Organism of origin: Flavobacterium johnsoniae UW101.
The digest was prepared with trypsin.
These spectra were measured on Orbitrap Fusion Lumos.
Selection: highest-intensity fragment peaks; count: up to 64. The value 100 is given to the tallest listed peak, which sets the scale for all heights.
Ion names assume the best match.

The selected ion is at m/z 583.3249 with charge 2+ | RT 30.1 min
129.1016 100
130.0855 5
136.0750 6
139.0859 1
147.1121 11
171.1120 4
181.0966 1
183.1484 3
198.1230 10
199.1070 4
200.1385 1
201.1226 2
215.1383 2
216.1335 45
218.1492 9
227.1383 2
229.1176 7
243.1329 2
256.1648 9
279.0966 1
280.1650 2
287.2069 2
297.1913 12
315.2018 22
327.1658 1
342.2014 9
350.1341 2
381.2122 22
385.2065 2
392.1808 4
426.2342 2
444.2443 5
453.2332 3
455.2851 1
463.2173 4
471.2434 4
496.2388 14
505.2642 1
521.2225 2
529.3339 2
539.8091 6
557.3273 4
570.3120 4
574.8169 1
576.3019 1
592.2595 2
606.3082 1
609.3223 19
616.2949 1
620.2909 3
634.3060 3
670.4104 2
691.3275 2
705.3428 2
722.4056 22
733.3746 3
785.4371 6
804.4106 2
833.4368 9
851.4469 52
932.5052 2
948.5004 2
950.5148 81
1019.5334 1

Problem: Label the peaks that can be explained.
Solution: 147.1121 is y1; 218.1492 is y2; 381.2122 is y3; 496.2388 is y4; 609.3223 is y5; 722.4056 is y6; 851.4469 is y7; 950.5148 is y8; 539.8091 is y9++; 216.1335 is b2; 315.2018 is b3; 444.2443 is b4; 557.3273 is b5; 670.4104 is b6; 785.4371 is b7; 948.5004 is b8; 1019.5334 is b9; 129.1016 is y1-H2O; 130.0855 is y1-NH3; 200.1385 is y2-H2O; 201.1226 is y2-NH3; 833.4368 is y7-H2O; 932.5052 is y8-H2O; 198.1230 is b2-H2O; 199.1070 is b2-NH3; 297.1913 is b3-H2O; 287.2069 is a3; 529.3339 is a5; 574.8169 is precursor-NH3++; 215.1383 is internal EI-CO; 229.1176 is internal VE; 243.1329 is internal EI; 279.0966 is internal DY; 342.2014 is internal VEI; 350.1341 is internal DYA; 392.1808 is internal LDY; 455.2851 is internal VEIL; 463.2173 is internal LDYA; 471.2434 is internal EILD; 505.2642 is internal ILDY; 136.0750 is Imm-Y

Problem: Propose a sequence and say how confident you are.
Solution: SKVEILDYAK [99%]

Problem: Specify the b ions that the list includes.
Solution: b2, b3, b4, b5, b6, b7, b8 and b9.

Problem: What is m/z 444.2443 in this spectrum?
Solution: m/z 444.2443 is b4: the first 4 residues (SKVE), charge 1+.

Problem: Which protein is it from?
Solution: SusC-like TonB-dependent receptor (Fjoh_4500, A5FBC3), residues 789 to 798.